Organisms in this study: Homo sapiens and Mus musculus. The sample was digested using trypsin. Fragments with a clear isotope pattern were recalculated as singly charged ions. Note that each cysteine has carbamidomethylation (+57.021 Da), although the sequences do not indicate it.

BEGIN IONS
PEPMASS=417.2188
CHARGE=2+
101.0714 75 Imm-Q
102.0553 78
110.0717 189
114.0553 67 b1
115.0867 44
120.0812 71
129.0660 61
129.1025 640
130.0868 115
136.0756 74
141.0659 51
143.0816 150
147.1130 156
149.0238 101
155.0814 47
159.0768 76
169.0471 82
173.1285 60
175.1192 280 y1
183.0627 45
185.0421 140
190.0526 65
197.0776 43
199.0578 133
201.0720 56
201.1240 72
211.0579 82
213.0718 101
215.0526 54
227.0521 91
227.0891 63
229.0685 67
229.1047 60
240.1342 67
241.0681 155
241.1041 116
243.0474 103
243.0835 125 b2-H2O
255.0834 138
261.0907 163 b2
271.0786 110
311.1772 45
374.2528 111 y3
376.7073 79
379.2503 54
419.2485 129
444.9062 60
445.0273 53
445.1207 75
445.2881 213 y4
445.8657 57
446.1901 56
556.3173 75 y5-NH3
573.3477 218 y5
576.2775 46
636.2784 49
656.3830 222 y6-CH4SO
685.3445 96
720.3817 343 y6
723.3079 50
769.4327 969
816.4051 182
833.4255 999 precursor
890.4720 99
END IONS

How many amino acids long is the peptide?
Its length is 7 residues.

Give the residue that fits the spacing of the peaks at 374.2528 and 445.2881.
The residue mass of alanine (A) is 71.0371, which matches the gap of 71.0353.

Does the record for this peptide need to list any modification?
Yes. To report: acetylation on the N-terminus and oxidation on M2.

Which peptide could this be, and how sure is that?
#1 (+42.01)-AM(+15.99)QAAKR - near certain

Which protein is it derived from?
Splicing factor 3B subunit 6 (SF3B6, Q9Y3B4, Homo sapiens), residues 2 to 8.